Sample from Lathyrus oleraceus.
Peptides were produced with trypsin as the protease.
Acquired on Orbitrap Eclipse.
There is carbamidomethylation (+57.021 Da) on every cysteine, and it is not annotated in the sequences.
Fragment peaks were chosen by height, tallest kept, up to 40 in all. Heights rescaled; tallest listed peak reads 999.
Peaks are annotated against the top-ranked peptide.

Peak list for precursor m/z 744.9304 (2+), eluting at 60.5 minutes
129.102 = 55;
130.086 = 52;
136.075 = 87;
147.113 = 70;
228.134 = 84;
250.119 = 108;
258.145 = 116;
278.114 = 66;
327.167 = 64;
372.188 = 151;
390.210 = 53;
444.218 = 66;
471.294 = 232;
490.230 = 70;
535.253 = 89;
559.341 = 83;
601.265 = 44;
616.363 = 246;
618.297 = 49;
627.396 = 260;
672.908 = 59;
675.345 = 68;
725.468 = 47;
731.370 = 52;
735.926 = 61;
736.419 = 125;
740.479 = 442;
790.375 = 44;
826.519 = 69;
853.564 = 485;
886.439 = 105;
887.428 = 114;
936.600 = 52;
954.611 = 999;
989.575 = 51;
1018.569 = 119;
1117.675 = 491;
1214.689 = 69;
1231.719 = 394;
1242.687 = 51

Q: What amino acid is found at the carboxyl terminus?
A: K = lysine.

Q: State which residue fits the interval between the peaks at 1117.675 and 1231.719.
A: Difference 114.044, in line with asparagine (N) (residue mass 114.043).

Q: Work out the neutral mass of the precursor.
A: The value is 1487.846 Da, the product of (m/z − 1.00728) and 2.

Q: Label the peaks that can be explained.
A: 954.611 is y9; 1117.675 is y10; 853.564 is y8; 740.479 is y7; 1231.719 is y11; 627.396 is y6; 616.363 is y11²⁺; 471.294 is y5; 372.188 is b4; 736.419 is precursor-NH3²⁺; 1018.569 is b9; 258.145 is b3; 250.119 is internal NY-CO; 535.253 is b5; 136.075 is immonium Y; 228.134 is internal IN; 559.341 is y10²⁺; 147.113 is y1; 1214.689 is y11-NH3; 278.114 is internal NY; 735.926 is precursor-H2O²⁺; 672.908 is y12²⁺; 129.102 is y1-H2O; 731.370 is b7-H2O; 130.086 is y1-NH3; 936.600 is y9-H2O

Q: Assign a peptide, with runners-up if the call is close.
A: SGINYTIIRPGGLK
Conf.: confident, 99%

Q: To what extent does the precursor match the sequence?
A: Calculated m/z 744.9303 implies an error of +0.2 ppm.

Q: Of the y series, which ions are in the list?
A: y1, y5, y6, y7, y8, y9, y10, y11 and y12.

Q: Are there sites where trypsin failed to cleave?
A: Missed cleavages: none.